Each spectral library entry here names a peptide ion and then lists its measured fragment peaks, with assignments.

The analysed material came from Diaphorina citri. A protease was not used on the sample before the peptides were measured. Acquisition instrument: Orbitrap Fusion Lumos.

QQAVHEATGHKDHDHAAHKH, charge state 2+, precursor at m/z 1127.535
110.071 8 "imm(H)";
156.076 10 "y1";
266.161 16 "y2-H2O";
284.171 7 "y2";
311.134 9 "b3-NH3";
328.161 6 "b3";
337.198 7 "internal AHK";
409.218 6 "b4-H2O";
421.230 11 "y3";
492.269 6 "y4";
545.295 10;
547.262 9 "b5-NH3";
563.304 8 "y5";
564.292 6 "b5";
676.307 11 "b6-NH3";
693.331 5 "b6";
700.363 25 "y6";
747.347 6 "b7-NH3";
797.380 7 "y7-H2O";
815.386 5 "y7";
836.887 5 "y15-H2O++";
914.425 11 "y16++";
952.448 18 "y8";
963.947 7 "y17++";
977.441 14 "b18-NH3++";
986.456 6;
1032.481 9;
1032.982 12;
1040.998 10 "b19-H2O++";
1041.489 41 "b10-H2O";
1050.001 13 "b19++";
1050.495 27 "b19++ iso1";
1059.496 7 "b10";
1067.474 5 "y9";
1109.550 6;
1110.022 21;
1118.555 24;
1119.028 100 "parent-NH3++";
1285.596 8 "b12-NH3";
1537.684 7 "b14-NH3"
Conf.: almost certain

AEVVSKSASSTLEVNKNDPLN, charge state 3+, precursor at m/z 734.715
102.055 13 "imm(E)";
110.072 22;
126.056 9;
129.103 100;
133.061 70 "y1";
136.076 21;
173.093 22 "a2";
183.149 15 "internal PL-CO";
186.125 17;
192.066 13;
201.088 58 "b2";
204.088 10;
211.145 14 "internal PL";
300.156 43 "b3";
343.198 25 "y3";
391.187 11;
399.227 12 "b4";
437.206 12;
464.214 13;
472.213 12 "internal NKND";
506.261 13;
571.283 12;
572.303 9 "b12-NH3++";
682.353 12 "y6-H2O";
691.355 13;
700.347 22;
701.371 10;
781.410 13;
797.396 9;
805.428 10;
814.409 38 "y7";
870.469 10;
891.458 9;
913.477 26 "y8";
914.467 14;
921.971 11;
930.475 50 "b18++";
1029.515 12 "b11-H2O";
1042.522 17 "y9";
1047.537 12 "b11"
Conf.: almost certain

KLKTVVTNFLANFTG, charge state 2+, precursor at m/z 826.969
102.055 8;
110.071 32;
120.081 68 "imm(F)";
129.102 100;
136.076 65;
177.087 22 "y2";
186.088 16 "internal AN";
199.108 8;
201.123 15 "internal TV";
216.097 17 "internal TN";
221.128 13 "internal FT-CO";
233.128 14;
233.164 9;
234.123 31 "internal NF-CO";
242.186 14 "b2";
249.123 21 "internal FT";
261.125 12;
262.118 32 "internal NF";
306.145 13 "y3-H2O";
324.156 12 "y3";
332.159 13;
333.157 13 "internal ANF";
363.165 27 "internal TNF";
370.281 11 "b3";
375.203 10 "internal NFL";
420.186 9 "y4-H2O";
502.323 10;
516.317 13 "b9++";
558.862 11;
570.399 15 "b5";
608.381 9 "b11++";
665.401 18 "b12++";
669.467 22 "b6";
738.931 15 "b13++";
770.519 8 "b7";
884.559 9 "b8";
1031.625 23 "b9";
1144.711 21 "b10";
1215.752 22 "b11";
1329.784 16 "b12"
Conf.: almost certain